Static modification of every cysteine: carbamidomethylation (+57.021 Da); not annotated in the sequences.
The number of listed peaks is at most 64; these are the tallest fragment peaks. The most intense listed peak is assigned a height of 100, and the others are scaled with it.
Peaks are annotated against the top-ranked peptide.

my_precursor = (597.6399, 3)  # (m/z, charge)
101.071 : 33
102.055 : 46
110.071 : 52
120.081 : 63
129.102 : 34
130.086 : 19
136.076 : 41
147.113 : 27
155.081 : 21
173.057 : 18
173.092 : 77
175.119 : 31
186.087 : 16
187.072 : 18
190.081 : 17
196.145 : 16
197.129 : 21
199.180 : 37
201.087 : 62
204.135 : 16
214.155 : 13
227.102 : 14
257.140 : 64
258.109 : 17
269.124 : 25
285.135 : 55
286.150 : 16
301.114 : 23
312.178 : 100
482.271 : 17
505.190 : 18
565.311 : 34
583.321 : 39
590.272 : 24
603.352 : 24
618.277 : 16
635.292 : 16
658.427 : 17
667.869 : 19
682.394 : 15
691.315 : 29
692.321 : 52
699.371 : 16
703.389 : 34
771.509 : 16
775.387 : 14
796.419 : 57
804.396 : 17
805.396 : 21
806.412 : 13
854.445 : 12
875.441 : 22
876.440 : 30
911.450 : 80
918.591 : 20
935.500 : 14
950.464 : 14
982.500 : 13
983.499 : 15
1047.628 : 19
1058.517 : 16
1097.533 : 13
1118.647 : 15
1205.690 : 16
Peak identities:
mz,ion
120.081,F immonium
692.321,y6
102.055,E immonium
129.102,y1-H2O
101.071,a1
147.113,y1
590.272,y10++
130.086,y1-NH3
204.135,y2
775.387,y13++
935.500,b8-NH3
214.155,a2
Best match: QITLRPENFPDEFGK
Probability: 0.90
Error: -1.1 ppm | Matched intensity: 20% | Bond coverage: 5 of 14 | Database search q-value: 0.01 | Protein match: Ribosome assembly protein RSM22, mitochondrial (RSM22, P36056) | Location: 325-339

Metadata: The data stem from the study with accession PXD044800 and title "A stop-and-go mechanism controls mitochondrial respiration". The sample is from Saccharomyces cerevisiae. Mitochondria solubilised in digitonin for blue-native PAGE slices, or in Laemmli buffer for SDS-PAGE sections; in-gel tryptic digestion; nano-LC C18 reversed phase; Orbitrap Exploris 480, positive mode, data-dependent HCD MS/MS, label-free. Recorded for this sample: material: mitochondria. Digestion was done with trypsin. Instrument: Orbitrap Exploris 480.